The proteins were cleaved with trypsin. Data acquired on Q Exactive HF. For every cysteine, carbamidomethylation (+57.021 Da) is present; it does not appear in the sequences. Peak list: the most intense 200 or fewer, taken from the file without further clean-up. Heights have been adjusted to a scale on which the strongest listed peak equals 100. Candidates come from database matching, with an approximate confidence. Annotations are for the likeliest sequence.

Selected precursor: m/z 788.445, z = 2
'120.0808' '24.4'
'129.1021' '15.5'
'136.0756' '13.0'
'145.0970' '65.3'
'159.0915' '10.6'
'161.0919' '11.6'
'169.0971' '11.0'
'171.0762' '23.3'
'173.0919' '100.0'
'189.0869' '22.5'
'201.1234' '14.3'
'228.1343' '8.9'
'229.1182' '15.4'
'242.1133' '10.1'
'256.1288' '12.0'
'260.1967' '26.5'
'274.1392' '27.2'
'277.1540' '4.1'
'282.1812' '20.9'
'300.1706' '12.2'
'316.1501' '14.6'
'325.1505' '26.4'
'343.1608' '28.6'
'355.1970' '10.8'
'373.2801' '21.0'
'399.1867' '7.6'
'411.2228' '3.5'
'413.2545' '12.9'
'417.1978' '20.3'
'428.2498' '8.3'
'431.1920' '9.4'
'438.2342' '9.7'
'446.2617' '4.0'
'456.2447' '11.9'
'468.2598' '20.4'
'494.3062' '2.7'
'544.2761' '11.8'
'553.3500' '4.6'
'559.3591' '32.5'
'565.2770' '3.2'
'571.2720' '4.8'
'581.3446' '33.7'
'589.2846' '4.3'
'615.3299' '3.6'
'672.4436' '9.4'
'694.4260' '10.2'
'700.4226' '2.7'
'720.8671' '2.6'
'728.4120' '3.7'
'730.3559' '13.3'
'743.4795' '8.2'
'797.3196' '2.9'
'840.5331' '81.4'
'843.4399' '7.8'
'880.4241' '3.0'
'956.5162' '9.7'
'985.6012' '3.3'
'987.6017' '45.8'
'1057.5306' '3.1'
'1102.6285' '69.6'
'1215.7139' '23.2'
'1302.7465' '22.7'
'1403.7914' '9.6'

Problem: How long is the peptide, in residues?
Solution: The peptide has 14 residues.

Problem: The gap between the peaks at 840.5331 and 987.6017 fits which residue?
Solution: Gap: 147.0686 | Match: phenylalanine (F) | Residue mass: 147.0684

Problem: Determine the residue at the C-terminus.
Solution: Lysine, i.e. K.

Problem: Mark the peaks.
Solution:
y2: 260.1967
y3: 373.2801
y4: 559.3591
y5: 672.4436
y6: 743.4795
y7: 840.5331
y8: 987.6017
y8++: 494.3062
y9: 1102.6285
y10: 1215.7139
y11: 1302.7465
y12: 1403.7914
b2: 173.0919
b3: 274.1392
b6: 589.2846
y1-H2O: 129.1021
b3-H2O: 256.1288
b4-H2O: 343.1608
b5-H2O: 456.2447
b6-H2O: 571.2720
a2: 145.0970
internal-TS-CO: 161.0919
internal-PA: 169.0971
internal-TS-H2O: 171.0762
internal-TS: 189.0869
internal-SL: 201.1234
internal-LD: 229.1182
internal-PAL: 282.1812
internal-LW: 300.1706
internal-SLD: 316.1501
internal-LWL: 413.2545
internal-TSLD: 417.1978
internal-DFPA: 431.1920
internal-PALW: 468.2598
internal-PALWL: 581.3446
internal-PALWLL: 694.4260
imm. F: 120.0808
imm. W: 159.0915

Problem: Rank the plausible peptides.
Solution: TATSLDFPALWLLK
Posterior probability: 0.99
Also possible: nothing close